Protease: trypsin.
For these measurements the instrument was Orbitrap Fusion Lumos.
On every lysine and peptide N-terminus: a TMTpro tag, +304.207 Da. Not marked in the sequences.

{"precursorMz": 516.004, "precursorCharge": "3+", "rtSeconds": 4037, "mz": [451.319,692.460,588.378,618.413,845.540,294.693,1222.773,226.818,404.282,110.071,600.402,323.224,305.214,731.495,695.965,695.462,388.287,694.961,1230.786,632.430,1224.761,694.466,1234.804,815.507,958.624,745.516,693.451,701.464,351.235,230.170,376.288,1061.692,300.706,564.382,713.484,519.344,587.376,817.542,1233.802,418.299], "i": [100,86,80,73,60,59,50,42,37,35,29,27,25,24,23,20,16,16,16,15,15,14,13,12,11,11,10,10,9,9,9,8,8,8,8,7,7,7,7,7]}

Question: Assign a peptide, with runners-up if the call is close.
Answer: VLTINIHK (confidence 99%)

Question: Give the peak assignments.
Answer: 451.319: y1, 588.378: y2, 618.413: b3, 845.540: b5, 294.693: y2++, 404.282: b1, 110.071: immonium H, 600.402: b3-H2O, 305.214: tag ion, 731.495: b4, 815.507: y4, 958.624: b6, 701.464: y3, 351.235: y3++, 376.288: a1, 713.484: b4-H2O, 817.542: a5

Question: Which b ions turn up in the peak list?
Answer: b1, b3, b4, b5 and b6.